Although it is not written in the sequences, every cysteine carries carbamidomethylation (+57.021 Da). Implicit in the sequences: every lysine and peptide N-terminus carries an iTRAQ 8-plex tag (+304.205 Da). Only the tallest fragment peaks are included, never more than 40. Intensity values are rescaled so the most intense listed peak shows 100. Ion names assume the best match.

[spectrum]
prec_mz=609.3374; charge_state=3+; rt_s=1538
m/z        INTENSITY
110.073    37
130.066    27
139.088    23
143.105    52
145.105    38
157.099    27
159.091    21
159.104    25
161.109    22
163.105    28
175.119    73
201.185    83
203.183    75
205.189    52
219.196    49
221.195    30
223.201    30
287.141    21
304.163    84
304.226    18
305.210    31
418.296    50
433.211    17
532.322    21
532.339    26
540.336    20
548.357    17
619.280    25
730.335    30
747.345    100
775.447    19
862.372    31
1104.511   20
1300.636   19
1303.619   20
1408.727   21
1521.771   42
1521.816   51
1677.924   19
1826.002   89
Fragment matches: [(747.35, "y5"), (1826.00, "p"), (304.16, "y2"), (175.12, "y1"), (418.30, "b1"), (862.37, "y6"), (532.34, "b2"), (619.28, "y4"), (1408.73, "y8"), (159.09, "immonium W"), (540.34, "b4^2"), (433.21, "y3")]
Best hit: LNKDQWEER (secure, 99%)
Modified residues: only the fixed ones | Elemental formula: C66[13C]14H128N22[15N]2O24 | Precursor error: -2.2 ppm | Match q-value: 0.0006 | Stretches of unproven order: none

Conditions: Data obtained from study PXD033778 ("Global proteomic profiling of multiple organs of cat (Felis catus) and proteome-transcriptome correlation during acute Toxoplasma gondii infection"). Sample origin: Felis catus. Cats were orally infected with Toxoplasma gondii PRU cysts or given PBS, and six organs were harvested on day 7 post-infection. iTRAQ 8-plex proteomics compared infected and control cats in each organ. Sample details: time: 7 days post-infection. Protease used: trypsin. The instrument used was TripleTOF 5600.